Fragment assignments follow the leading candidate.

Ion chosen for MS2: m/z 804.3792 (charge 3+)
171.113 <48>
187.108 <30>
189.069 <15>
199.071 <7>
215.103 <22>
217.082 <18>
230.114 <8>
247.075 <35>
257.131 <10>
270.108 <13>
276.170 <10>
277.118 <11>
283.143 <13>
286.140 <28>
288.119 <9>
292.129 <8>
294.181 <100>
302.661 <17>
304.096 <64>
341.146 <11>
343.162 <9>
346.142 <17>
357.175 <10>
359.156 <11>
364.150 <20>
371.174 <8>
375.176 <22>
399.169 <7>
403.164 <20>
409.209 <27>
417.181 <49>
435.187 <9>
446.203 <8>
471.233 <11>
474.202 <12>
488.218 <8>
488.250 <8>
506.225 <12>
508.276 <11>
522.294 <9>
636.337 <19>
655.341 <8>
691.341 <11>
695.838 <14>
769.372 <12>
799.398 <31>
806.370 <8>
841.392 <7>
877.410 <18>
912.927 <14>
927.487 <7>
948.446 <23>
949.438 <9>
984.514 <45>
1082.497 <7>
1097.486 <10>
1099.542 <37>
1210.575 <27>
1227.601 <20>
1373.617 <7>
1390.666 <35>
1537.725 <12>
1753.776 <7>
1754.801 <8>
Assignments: 294.181 = y2, 409.209 = y3, 522.294 = y4, 636.337 = y5, 799.398 = y6, 927.487 = y7, 984.514 = y8, 1099.542 = y9, 1227.601 = y10, 1390.666 = y11, 695.838 = y11²⁺, 1537.725 = y12, 769.372 = y12²⁺, 877.410 = y14²⁺, 912.927 = y15²⁺, 948.446 = y16²⁺, 171.113 = b2, 417.181 = b4, 276.170 = y2-H2O, 1210.575 = y10-NH3, 399.169 = b4-H2O, 187.108 = int(DV-CO), 189.069 = int(GM), 199.071 = int(SE-H2O), 215.103 = int(DV), 217.082 = int(SE), 230.114 = int(AAS), 247.075 = int(MD), 270.108 = int(ASE-H2O), 277.118 = int(EF), 286.140 = int(DVA), 288.119 = int(ASE), 292.129 = int(YQ), 304.096 = int(GMD), 343.162 = int(NLD), 346.142 = int(MDV), 357.175 = int(DVAA), 359.156 = int(AASE), 364.150 = int(SEF), 403.164 = int(GMDV), 435.187 = int(ASEF), 506.225 = int(YNLD)
Proposed sequence: IGMDVAASEFYQDGKYNLDFK, probability 99%
Elemental formula: C109H159N25O35S
Error: +0.3 ppm
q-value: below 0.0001
Measured neutral mass: 2410.116 Da

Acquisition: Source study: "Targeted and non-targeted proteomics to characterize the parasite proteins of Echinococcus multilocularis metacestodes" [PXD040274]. The sample was taken from Echinococcus multilocularis. The sample: material: metacestode vesicle tissue; method: nanoLC C18, Q Exactive, data-dependent label-free. Cleavage enzyme: trypsin. MS/MS fragmentation: HCD.